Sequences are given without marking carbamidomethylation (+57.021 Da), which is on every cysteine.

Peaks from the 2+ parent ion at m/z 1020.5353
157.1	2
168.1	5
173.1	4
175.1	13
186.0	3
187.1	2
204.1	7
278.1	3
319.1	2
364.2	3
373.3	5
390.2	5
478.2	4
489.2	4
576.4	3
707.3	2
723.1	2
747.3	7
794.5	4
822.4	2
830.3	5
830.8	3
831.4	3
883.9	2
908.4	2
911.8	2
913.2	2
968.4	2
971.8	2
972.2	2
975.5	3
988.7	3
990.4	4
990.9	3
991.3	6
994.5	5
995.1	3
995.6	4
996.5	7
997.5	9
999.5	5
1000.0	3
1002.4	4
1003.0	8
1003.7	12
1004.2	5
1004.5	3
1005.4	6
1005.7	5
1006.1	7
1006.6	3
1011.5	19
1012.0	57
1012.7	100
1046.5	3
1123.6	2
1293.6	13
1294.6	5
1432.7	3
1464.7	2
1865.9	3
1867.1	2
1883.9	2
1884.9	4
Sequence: SLYNLRGNKSISMSVAGSR
Certainty: 0.99
Modified residues: none
Theoretical neutral mass: 2039.0582 Da
Intensity explained: 25%
Cleavages seen: 11 of 18
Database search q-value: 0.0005
Taxon: Homo sapiens
Peaks accounted for: 157.1 (y1-H2O), 173.1 (a2), 175.1 (y1), 319.1 (y3), 364.2 (b3), 390.2 (y4), 478.2 (b4), 489.2 (y5), 576.4 (y6), 707.3 (y7), 747.3 (b6), 794.5 (y8), 994.5 (y10), 1011.5 (precursor-H2O(2+)), 1046.5 (b9), 1293.6 (y13), 1294.6 (y13+i), 1432.7 (y14-NH3), 1464.7 (b13), 1865.9 (b18), 1867.1 (b18+i)

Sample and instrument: Source species: Homo sapiens. The sample: material: cervical cytology cells (ThinPrep liquid-based sample); method: Orbitrap Fusion Lumos, DDA. Proteolytic enzyme: trypsin. Fragments were measured at unit resolution, so match them within 0.5 m/z.